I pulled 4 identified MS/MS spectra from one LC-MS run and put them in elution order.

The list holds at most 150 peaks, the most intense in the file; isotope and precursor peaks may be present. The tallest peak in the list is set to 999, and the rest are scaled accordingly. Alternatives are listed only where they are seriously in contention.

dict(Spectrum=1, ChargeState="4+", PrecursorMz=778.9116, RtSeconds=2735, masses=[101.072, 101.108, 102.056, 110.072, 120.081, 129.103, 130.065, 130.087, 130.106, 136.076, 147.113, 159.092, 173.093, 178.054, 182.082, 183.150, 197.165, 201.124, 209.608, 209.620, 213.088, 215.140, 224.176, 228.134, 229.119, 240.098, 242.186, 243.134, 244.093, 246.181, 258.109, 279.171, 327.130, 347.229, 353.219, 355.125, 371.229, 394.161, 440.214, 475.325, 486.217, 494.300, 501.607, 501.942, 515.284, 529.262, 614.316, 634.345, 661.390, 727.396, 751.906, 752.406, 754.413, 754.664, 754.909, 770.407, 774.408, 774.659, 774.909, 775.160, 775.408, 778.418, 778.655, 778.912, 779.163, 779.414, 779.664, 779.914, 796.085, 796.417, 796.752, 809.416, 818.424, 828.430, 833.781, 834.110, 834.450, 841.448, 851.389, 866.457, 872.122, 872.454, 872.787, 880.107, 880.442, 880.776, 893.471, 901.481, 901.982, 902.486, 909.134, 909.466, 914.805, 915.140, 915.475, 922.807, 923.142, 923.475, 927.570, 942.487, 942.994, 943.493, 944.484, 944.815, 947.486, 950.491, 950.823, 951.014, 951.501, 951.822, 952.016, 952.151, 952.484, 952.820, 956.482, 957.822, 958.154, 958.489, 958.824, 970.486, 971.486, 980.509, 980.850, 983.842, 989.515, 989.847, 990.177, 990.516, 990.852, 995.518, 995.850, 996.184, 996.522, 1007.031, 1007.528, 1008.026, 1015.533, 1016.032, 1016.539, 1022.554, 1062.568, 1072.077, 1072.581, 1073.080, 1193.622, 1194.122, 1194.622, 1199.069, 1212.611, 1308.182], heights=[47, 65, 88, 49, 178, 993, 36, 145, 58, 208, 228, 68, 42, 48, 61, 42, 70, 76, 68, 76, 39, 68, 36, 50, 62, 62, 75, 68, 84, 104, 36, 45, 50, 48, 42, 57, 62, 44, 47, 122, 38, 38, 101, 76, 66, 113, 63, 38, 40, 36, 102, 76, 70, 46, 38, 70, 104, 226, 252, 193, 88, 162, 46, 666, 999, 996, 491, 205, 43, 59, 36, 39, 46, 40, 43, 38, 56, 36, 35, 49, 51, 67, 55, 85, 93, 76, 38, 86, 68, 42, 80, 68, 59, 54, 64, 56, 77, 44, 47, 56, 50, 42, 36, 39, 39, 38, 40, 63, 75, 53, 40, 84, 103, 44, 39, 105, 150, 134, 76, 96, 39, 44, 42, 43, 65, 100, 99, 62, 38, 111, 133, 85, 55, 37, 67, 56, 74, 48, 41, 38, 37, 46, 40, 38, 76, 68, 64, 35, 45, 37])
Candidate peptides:
1) KLEQDINELEVALDSANRARADADKTVK (confidence 99%)
Matched intensity: 71%
Peak assignments:
precursor⁴⁺ isotope 779.163
precursor⁴⁺ 2nd isotope 779.414
y1-H2O 129.103
precursor⁴⁺ 778.912
precursor⁴⁺ 3rd isotope 779.664
precursor-NH3⁴⁺ isotope 774.909
y1 147.113
precursor-NH3⁴⁺ 774.659
precursor-NH3⁴⁺ 2nd isotope 775.160
y26³⁺ isotope 958.154
y1-NH3 130.087
y26³⁺ 2nd isotope 958.489
y27³⁺ isotope 995.850
y4 475.325
y27³⁺ 995.518
y26³⁺ 957.822
y2 246.181
precursor-H2O⁴⁺ 774.408
y14²⁺ 751.906
y14³⁺ 501.607
b27³⁺ isotope 989.847
b27³⁺ 2nd isotope 990.177
b8 970.486
b24³⁺ isotope 880.442
precursor-NH3⁴⁺ 3rd isotope 775.408
imm. E 102.056
y17²⁺ 901.481
b24³⁺ 880.107
y27³⁺ 2nd isotope 996.184
b25³⁺ isotope 923.142
y26³⁺ 3rd isotope 958.824
y14²⁺ isotope 752.406
b24³⁺ 2nd isotope 880.776
y14³⁺ isotope 501.942
y22²⁺ 1193.622
b2 242.186
y19²⁺ 1015.533
y17²⁺ isotope 901.982
y22²⁺ isotope 1194.122
y24³⁺ isotope 872.454
a1 101.108
b27³⁺ 989.515
y25³⁺ 2nd isotope 915.475
y22²⁺ 2nd isotope 1194.622
b5 614.316
y18²⁺ 951.014
b27³⁺ 3rd isotope 990.516
b3 371.229
y25³⁺ 914.805
y22³⁺ isotope 796.417
y1-H2O isotope 130.106
b25³⁺ 922.807
a8 942.487
y23³⁺ 2nd isotope 834.450
y24³⁺ 2nd isotope 872.787
y27³⁺ 3rd isotope 996.522
y25³⁺ isotope 915.140
y24³⁺ 872.122
y19²⁺ isotope 1016.032
y3 347.229
imm. Q 101.072
y20²⁺ 1072.077
b10 1212.611
b25³⁺ 2nd isotope 923.475
y22³⁺ 796.085
y23³⁺ 833.781
b3-H2O 353.219
y17²⁺ 2nd isotope 902.486
a8 isotope 943.493
y19²⁺ 2nd isotope 1016.539
y6 661.390
y20²⁺ isotope 1072.581
y15²⁺ 809.416
b8 isotope 971.486
b26³⁺ 956.482
y23³⁺ isotope 834.110
y20²⁺ 2nd isotope 1073.080
y18³⁺ 634.345
LEQD internal 486.217
ADA internal 258.109
b2-H2O 224.176
b6 727.396
y22³⁺ 2nd isotope 796.752
b7 841.448

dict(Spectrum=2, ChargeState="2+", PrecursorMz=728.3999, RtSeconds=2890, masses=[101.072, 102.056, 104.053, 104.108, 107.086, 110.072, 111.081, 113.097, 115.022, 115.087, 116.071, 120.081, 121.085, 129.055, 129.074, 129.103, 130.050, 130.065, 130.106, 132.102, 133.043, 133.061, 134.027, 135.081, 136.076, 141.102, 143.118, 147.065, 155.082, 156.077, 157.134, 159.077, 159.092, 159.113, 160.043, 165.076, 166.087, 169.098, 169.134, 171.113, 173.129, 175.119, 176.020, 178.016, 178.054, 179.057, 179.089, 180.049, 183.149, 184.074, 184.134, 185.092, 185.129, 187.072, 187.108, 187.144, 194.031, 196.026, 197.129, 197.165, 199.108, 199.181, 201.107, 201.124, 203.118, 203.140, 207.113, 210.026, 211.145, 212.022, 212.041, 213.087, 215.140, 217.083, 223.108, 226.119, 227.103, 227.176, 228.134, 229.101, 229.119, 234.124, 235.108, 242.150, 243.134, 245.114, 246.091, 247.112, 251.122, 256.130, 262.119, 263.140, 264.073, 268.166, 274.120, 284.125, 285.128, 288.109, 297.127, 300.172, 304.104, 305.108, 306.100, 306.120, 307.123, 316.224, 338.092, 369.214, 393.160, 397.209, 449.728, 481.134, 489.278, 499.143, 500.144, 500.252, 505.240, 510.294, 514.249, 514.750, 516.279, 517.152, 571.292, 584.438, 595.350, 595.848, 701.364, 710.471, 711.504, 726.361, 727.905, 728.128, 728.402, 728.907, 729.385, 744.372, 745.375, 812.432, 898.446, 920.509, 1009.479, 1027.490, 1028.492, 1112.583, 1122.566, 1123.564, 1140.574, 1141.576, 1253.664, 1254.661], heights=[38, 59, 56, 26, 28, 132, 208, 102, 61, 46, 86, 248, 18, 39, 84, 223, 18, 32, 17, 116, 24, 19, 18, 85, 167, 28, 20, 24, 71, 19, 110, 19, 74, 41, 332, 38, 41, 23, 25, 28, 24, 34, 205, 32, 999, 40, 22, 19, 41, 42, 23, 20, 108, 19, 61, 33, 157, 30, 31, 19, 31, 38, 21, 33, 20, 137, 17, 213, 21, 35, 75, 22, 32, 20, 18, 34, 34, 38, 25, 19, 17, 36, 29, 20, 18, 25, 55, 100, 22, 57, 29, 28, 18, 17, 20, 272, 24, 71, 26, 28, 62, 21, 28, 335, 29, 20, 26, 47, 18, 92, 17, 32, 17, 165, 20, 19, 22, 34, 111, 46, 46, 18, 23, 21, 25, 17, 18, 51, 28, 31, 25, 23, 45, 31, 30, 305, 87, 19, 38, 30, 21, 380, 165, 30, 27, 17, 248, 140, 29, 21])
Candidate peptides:
1) KGSVGSPMPGEILAI (confidence 99%)
Matched intensity: 25%
Peak assignments:
b11 1027.490
b8 744.372
b12 1140.574
b11 isotope 1028.492
b12 isotope 1141.576
y2 203.140
y1 132.102
b11²⁺ 514.249
y2-H2O 185.129
b8 isotope 745.375
imm. E 102.056
b3-NH3 256.130
imm. M 104.053
b6 516.279
b11²⁺ isotope 514.750
precursor²⁺ 728.402
b10 898.446
b8-H2O 726.361
precursor²⁺ isotope 728.907
a12 1112.583
b13 1253.664
b12-H2O 1122.566
b2-NH3 169.098
b11-H2O²⁺ 505.240
b13 isotope 1254.661
b11-H2O 1009.479
y3 316.224
b12-H2O isotope 1123.564
b10²⁺ 449.728

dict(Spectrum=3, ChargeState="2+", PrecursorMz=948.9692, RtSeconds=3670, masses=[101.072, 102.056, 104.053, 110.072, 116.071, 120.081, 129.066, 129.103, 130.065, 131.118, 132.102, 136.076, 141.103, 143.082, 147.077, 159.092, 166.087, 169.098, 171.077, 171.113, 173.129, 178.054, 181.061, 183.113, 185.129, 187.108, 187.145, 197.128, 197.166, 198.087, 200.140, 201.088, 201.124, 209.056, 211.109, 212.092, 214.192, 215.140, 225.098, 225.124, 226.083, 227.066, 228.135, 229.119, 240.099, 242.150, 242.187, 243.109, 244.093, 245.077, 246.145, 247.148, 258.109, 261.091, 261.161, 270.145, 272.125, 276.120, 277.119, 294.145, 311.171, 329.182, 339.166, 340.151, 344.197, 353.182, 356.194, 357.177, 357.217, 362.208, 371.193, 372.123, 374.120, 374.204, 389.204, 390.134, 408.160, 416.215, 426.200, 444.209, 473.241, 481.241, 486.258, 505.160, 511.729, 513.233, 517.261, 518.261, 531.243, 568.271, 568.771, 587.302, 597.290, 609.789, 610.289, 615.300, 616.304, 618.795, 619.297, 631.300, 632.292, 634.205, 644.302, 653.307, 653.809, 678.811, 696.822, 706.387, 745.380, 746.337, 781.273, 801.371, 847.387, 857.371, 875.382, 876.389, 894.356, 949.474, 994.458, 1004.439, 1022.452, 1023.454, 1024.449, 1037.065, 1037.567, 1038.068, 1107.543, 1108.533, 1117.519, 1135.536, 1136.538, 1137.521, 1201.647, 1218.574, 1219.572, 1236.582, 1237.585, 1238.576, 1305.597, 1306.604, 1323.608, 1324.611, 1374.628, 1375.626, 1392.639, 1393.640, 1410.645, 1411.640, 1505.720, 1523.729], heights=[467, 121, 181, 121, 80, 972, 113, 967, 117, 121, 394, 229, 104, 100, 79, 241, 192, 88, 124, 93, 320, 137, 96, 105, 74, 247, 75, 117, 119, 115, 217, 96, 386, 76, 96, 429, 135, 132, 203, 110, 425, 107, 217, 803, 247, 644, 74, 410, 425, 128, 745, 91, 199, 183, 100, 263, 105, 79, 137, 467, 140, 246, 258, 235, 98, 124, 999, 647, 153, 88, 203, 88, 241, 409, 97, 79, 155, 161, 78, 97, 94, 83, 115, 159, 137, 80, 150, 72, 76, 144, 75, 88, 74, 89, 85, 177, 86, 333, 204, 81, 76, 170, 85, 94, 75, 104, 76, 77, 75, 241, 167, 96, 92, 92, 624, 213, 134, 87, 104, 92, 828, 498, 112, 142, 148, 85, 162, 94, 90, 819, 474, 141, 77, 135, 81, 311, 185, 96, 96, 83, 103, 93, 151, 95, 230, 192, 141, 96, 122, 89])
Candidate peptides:
1) KIDEEMEFLTSSLQNL (confidence 99%)
Matched intensity: 56%
Peak assignments:
y3-H2O 356.194
imm. F 120.081
b8 1022.452
b9 1135.536
y2-NH3 229.119
y2 246.145
y3-NH3 357.177
b7 875.382
b8 isotope 1023.454
b9 isotope 1136.538
imm. Q 101.072
y3 374.204
y1 132.102
b10²⁺ 618.795
b10 1236.582
SLQ internal 329.182
b6 746.337
DEE internal 374.120
b12-H2O 1392.639
y2-H2O 228.135
b7 isotope 876.389
b10²⁺ isotope 619.297
TSS-H2O internal 258.109
b12-H2O isotope 1393.640
b10 isotope 1237.585
imm. M 104.053
b5 615.300
a9 1107.543
SSLQ internal 416.215
DEEM internal 505.160
MEF internal 408.160
b3 357.217
b9²⁺ 568.271
b12 1410.645
SLQ-H2O internal 311.171
b8²⁺ 511.729
a2 214.192
b10-H2O 1218.574
b13-H2O 1505.720
imm. E 102.056
b4 486.258
b8 2nd isotope 1024.449
a8 994.458
b11 1323.608
FLT-H2O internal 344.197
LTSS internal 389.204
b11-H2O 1305.597
b12 isotope 1411.640
b11-H2O²⁺ 653.307
b11 isotope 1324.611
b8-H2O 1004.439
a7 847.387
b7-H2O 857.371
y2 isotope 247.148
b9-H2O 1117.519
b13 1523.729
b10-H2O²⁺ 609.789
FLT internal 362.208
EEM-H2O internal 372.123
a5 587.302
b5 isotope 616.304
b10-H2O²⁺ isotope 610.289
b11-H2O isotope 1306.604
b10-H2O isotope 1219.572
TSS internal 276.120
EEM internal 390.134
b12-H2O²⁺ 696.822
b9²⁺ isotope 568.771
b11-H2O²⁺ isotope 653.809
y7-NH3 745.380
b5-H2O 597.290
b2 242.187

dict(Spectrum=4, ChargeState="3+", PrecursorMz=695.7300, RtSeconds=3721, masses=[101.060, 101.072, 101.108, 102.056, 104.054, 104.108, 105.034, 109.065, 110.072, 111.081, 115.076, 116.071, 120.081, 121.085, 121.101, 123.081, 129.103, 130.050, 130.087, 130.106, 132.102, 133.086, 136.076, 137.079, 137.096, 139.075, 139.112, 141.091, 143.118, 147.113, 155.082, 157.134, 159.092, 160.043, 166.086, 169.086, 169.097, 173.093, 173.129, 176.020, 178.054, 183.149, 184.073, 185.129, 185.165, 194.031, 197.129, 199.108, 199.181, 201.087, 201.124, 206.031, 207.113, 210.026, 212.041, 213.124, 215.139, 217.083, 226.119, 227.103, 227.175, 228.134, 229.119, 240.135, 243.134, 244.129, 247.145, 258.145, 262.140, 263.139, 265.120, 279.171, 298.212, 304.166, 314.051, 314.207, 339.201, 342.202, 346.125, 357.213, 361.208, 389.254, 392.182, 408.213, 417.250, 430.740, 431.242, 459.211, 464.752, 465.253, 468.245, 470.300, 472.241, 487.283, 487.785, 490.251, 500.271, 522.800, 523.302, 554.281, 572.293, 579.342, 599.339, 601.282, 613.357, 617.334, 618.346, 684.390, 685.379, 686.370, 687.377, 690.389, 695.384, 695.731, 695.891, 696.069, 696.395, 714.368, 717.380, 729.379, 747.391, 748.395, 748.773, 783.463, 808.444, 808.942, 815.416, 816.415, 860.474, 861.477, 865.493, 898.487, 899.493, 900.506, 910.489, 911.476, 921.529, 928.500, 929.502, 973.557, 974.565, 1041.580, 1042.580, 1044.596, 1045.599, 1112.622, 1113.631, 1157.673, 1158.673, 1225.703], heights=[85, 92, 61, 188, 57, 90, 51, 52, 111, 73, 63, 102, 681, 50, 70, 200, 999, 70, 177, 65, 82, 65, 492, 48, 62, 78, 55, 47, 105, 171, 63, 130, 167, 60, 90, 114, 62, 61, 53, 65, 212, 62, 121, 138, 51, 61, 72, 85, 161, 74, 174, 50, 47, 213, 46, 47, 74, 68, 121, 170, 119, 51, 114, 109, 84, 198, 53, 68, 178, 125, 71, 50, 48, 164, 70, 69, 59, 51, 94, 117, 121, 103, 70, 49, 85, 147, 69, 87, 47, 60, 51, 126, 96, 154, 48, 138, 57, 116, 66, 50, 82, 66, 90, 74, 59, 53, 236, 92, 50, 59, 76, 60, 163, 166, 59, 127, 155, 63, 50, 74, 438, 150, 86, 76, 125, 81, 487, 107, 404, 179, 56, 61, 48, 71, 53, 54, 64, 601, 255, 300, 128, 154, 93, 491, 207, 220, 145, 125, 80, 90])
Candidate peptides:
1) KDLLSEELIALIEKEVDK (confidence 99%)
Matched intensity: 62%
Peak assignments:
y1-H2O 129.103
b8 928.500
y9 1044.596
b7 815.416
y6 747.391
y7 860.474
y8 973.557
b8 isotope 929.502
y5 618.346
b10 1112.622
y9 isotope 1045.599
b2 244.129
imm. E 102.056
y7 isotope 861.477
y2 262.140
y1-NH3 130.087
LS internal 201.124
y1 147.113
b2-NH3 227.103
precursor³⁺ 695.731
LL-CO internal 199.181
b9 1041.580
y8²⁺ 487.283
y6 isotope 748.395
y7²⁺ 430.740
b10 isotope 1113.631
y4 490.251
IA internal 185.129
IA-CO internal 157.134
y8 isotope 974.565
precursor³⁺ isotope 696.069
b4 470.300
y10 1157.673
y14²⁺ 808.444
y3 361.208
b2-H2O 226.119
LL internal 227.175
b3 357.213
y9²⁺ 522.800
DL internal 229.119
EK-H2O internal 240.135
b7 isotope 816.415
y4-H2O 472.241
SEE internal 346.125
b9 isotope 1042.580
b11 1225.703
LSEE internal 459.211
EL internal 243.134
y14²⁺ isotope 808.942
y10 isotope 1158.673
EL-CO internal 215.139
y6-H2O 729.379
a8 900.506
LLS internal 314.207
y7²⁺ isotope 431.242
EK internal 258.145
SE internal 217.083
y10²⁺ 579.342
y9²⁺ isotope 523.302
y1-H2O isotope 130.106
y16²⁺ 921.529
a1 101.108
b11²⁺ 613.357
b3-H2O 339.201
b6 686.370
IEKE internal 500.271
b8-NH3 911.476
LS-CO internal 173.129
b8-H2O 910.489
DLL internal 342.202
b5²⁺ 279.171
b7²⁺ 408.213
y8²⁺ isotope 487.785
LIA internal 298.212
b8²⁺ 464.752

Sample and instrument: Origin (species): Macrostomum lignano. Experimental condition: strain: DV1; material: tail tissue; extract: deglycosylated. Proteolysis: Lys-N. The peptide ions were fragmented by HCD; the mass spectrometer was Q Exactive.